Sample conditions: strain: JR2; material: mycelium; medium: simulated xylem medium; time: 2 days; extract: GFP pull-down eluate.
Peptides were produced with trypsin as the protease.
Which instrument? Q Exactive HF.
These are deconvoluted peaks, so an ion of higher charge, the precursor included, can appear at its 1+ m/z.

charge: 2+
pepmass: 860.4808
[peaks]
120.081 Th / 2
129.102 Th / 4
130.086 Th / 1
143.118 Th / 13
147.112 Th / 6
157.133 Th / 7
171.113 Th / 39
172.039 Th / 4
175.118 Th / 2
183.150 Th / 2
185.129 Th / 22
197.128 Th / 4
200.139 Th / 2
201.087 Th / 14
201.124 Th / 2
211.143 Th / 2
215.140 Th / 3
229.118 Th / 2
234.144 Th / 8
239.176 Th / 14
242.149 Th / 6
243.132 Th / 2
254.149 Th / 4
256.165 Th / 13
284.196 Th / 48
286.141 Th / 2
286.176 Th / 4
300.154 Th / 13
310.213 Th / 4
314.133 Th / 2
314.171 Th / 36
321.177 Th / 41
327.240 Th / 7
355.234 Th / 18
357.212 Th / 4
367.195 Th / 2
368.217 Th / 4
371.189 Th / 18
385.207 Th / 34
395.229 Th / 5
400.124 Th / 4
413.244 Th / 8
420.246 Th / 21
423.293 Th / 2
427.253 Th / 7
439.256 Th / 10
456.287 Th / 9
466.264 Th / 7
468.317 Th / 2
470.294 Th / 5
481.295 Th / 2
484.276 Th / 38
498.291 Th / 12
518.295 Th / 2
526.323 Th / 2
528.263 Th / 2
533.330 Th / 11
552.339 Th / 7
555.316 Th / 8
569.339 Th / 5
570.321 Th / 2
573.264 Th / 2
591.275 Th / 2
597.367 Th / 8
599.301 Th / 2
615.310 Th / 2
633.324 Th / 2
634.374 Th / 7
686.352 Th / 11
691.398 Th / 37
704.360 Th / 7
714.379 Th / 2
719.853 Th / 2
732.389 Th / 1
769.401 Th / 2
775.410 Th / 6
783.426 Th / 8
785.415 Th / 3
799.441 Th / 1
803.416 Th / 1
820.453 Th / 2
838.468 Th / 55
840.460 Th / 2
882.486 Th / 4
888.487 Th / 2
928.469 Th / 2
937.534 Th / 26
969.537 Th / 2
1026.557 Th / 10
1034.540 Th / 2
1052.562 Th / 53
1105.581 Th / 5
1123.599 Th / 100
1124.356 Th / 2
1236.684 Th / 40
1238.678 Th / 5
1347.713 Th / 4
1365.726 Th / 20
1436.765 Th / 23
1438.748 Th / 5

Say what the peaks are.
1123.599 (y11), 838.468 (y8), 1052.562 (y10), 284.196 (b3), 321.177 (y3), 1236.684 (y12), 171.113 (b2), 484.276 (b5), 691.398 (y7), 314.171 (int LAE), 385.207 (int ALAE), 937.534 (y9), 1436.765 (y14), 185.129 (int AL), 420.246 (y4), 1365.726 (y13), 355.234 (b4), 201.087 (int AE), 300.154 (int IAD), 143.118 (a2), 256.165 (int ALA), 533.330 (y5), 783.426 (b8), 234.144 (y2), 634.374 (y6), 327.240 (a4), 157.133 (int AL-CO), 466.264 (b5-H2O), 427.253 (int LAEI), 147.112 (y1), 1105.581 (y11-H2O), 197.128 (int TL-H2O), 882.486 (b9), 1347.713 (y13-H2O), 129.102 (y1-H2O), 215.140 (int TL), 286.141 (int ADV), 243.132 (int EI), 120.081 (imm(F)), 820.453 (y8-H2O), 130.086 (y1-NH3)

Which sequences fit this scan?
VALAEIADVFGTLVSSK - 99%